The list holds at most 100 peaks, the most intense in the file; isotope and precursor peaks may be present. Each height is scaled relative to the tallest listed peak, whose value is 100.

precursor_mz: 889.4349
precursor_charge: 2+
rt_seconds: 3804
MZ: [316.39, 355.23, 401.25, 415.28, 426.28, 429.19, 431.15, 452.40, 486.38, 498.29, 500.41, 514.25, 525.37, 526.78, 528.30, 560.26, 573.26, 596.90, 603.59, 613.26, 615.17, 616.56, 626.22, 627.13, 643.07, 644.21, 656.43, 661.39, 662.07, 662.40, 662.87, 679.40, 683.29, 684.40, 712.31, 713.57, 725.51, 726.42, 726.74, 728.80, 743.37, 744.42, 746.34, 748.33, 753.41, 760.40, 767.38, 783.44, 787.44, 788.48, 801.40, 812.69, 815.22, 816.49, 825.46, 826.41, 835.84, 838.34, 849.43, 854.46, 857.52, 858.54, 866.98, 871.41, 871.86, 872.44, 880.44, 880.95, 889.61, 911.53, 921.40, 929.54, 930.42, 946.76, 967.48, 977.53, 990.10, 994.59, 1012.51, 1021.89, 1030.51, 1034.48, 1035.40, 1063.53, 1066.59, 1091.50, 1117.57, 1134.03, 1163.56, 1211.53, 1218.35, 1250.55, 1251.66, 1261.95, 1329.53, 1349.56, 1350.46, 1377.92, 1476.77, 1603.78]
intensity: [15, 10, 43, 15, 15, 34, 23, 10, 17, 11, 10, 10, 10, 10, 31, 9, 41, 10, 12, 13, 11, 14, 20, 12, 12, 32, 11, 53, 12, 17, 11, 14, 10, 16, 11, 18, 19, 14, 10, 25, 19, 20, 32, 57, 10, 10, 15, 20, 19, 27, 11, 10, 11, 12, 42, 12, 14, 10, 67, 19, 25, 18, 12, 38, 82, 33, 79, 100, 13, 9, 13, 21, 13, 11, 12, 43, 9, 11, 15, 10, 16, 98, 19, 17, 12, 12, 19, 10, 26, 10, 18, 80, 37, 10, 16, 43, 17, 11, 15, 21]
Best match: LMALVSEGGATSTEQQR
How sure: secure
Modified residues: none | Monoisotopic mass: 1776.8676 Da | Mass error: -7.0 ppm | Explained intensity: 44% | Bonds covered: 12 of 16 | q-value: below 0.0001 | Observed mass: 1776.855 Da | Residues the ladder does not order: L1-M2, A3-L4, G9-A10
Marked peaks: 401.25 (a_4), 429.19 (b_4), 431.15 (y_3), 500.41 (a_5), 528.30 (b_5), 560.26 (y_4), 661.39 (y_5), 744.42 (b_7), 748.33 (y_6), 767.38 (y_15^2), 783.44 (b_8-H2O), 801.40 (b_8), 849.43 (y_7), 880.44 (p-H2O^2), 911.53 (b_10-H2O), 929.54 (b_10), 930.42 (b_10+i), 977.53 (y_9), 1012.51 (b_11-H2O), 1030.51 (b_11), 1034.48 (y_10), 1035.40 (y_10+i), 1117.57 (b_12), 1163.56 (y_11), 1250.55 (y_12), 1251.66 (y_12+i), 1329.53 (b_14-H2O), 1349.56 (y_13), 1350.46 (y_13+i), 1603.78 (b_16)

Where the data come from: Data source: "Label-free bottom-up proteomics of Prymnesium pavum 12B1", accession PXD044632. The specimen is from Prymnesium parvum. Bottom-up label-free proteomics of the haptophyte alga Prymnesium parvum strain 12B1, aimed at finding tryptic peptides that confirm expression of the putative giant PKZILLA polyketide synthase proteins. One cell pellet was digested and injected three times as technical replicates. The sample: strain: 12B1; material: lyophilized cell pellet; extract: tryptic peptides (urea/SDS lysate). Protein digestion was performed with trypsin. The mass spectrometer used was Orbitrap Fusion, with CID as the fragmentation method. Expect fragment mass errors of up to 0.5 m/z.